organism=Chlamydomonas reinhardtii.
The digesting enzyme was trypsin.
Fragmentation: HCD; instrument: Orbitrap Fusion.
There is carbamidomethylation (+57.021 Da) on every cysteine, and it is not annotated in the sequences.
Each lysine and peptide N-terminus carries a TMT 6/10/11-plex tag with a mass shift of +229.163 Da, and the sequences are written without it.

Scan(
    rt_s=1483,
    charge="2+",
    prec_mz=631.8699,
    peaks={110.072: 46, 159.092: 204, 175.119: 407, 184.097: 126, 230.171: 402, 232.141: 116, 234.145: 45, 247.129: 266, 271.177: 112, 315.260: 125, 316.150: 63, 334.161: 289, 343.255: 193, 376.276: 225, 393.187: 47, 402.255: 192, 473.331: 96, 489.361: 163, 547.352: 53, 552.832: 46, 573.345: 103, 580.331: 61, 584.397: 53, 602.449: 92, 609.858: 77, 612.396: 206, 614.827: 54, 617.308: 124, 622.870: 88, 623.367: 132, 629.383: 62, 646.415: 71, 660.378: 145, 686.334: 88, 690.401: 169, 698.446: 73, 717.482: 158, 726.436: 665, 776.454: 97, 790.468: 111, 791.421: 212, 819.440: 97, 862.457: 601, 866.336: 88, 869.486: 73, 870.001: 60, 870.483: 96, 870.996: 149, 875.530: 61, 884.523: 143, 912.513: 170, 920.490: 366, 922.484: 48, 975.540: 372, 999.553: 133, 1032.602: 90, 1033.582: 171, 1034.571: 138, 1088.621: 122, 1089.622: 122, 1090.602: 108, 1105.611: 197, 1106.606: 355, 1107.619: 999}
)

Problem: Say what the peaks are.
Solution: y1 175.12; intact tag 230.17; y2-NH3 271.18; a1 315.26; b1 343.26; b3 573.35; p-H2O 2+ 622.87; p-H2O 2+ M+1 623.37; b4 660.38; y6 690.40; b5 791.42; y7 819.44; b6 862.46; y8 920.49; b7 975.54; b8 1088.62; b8 M+1 1089.62

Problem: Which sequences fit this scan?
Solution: LTQ(deam)SMAIIR
Certainty: 0.99

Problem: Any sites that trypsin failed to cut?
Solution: Zero.

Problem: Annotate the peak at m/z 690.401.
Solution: Peak m/z 690.401 -> y6: the last 6 residues (SMAIIR), charge 1+.